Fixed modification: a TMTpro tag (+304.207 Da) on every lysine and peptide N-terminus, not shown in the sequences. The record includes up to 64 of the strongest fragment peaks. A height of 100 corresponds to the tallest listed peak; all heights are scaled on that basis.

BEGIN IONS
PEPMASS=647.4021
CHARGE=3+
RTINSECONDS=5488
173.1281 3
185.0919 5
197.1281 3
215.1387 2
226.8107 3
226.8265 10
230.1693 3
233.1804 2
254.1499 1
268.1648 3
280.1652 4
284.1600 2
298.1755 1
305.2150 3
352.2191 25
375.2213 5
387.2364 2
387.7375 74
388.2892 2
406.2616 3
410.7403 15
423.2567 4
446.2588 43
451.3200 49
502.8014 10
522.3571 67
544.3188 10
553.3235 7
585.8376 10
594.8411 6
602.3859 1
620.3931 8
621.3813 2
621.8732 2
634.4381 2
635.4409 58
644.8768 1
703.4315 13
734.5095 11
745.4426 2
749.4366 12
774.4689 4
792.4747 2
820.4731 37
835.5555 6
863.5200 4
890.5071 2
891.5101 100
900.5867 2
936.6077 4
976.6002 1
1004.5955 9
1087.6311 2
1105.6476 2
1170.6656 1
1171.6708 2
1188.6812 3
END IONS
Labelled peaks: 891.5101: b6, 522.3571: y2, 635.4409: y3, 451.3200: y1, 820.4731: b5, 749.4366: b4, 734.5095: y4, 1004.5955: b7, 620.3931: b3, 835.5555: y5, 863.5200: a6, 936.6077: y6, 305.2150: tag ion, 406.2616: b1, 197.1281: TL-H2O internal, 1188.6812: b9-H2O, 1087.6311: b8-H2O, 792.4747: a5, 1105.6476: b8, 215.1387: TL internal, 602.3859: b3-H2O, 976.6002: a7
Rank 1: TTLT(fo)AAITTVLAK, 90%
Elemental formula: C75[13C]14H156N16[15N]4O26; Mass error: -0.3 ppm; Backbone bonds with an ion: 11 of 12; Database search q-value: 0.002; Precursor neutral mass: 1939.184 Da

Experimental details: For digestion, trypsin was used. Instrument | Orbitrap Fusion Lumos.